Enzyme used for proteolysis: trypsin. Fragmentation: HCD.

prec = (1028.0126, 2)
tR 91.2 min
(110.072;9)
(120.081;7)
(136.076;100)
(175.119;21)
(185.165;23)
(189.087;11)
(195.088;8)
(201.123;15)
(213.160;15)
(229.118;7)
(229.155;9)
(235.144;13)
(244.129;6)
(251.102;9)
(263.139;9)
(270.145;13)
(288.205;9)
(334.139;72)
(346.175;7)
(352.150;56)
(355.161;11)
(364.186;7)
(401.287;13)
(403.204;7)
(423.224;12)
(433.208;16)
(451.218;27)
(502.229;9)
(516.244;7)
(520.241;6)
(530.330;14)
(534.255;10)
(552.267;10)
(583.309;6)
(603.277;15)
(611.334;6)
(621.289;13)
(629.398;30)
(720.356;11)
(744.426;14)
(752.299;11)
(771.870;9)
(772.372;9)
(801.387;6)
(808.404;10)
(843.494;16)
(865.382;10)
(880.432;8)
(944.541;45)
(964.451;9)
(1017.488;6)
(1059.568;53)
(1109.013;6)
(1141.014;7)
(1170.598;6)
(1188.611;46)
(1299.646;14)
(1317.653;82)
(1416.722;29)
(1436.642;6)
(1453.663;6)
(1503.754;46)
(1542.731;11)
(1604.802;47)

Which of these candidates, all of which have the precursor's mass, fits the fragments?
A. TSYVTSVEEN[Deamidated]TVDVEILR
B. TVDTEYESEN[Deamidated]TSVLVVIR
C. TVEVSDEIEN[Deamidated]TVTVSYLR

A (TSYVTSVEEN[Deamidated]TVDVEILR). Match counts for b and y ions: 18 for A, 3 for B and 3 for C.

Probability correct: 0.99
Ion assignments:
m/z 175.119: y1
m/z 288.205: y2
m/z 401.287: y3
m/z 530.330: y4
m/z 629.398: y5
m/z 744.426: y6
m/z 843.494: y7
m/z 944.541: y8
m/z 1059.568: y9
m/z 1188.611: y10
m/z 1317.653: y11
m/z 1416.722: y12
m/z 1503.754: y13
m/z 1604.802: y14
m/z 189.087: b2
m/z 352.150: b3
m/z 451.218: b4
m/z 552.267: b5
m/z 1170.598: y10-H2O
m/z 1299.646: y11-H2O
m/z 334.139: b3-H2O
m/z 433.208: b4-H2O
m/z 534.255: b5-H2O
m/z 621.289: b6-H2O
m/z 720.356: b7-H2O
m/z 423.224: a4
m/z 201.123: internal-VT
m/z 229.118: internal-VE
m/z 235.144: internal-YV-CO
m/z 251.102: internal-SY
m/z 263.139: internal-YV
m/z 346.175: internal-YVT-H2O
m/z 364.186: internal-YVT
m/z 136.076: imm. Y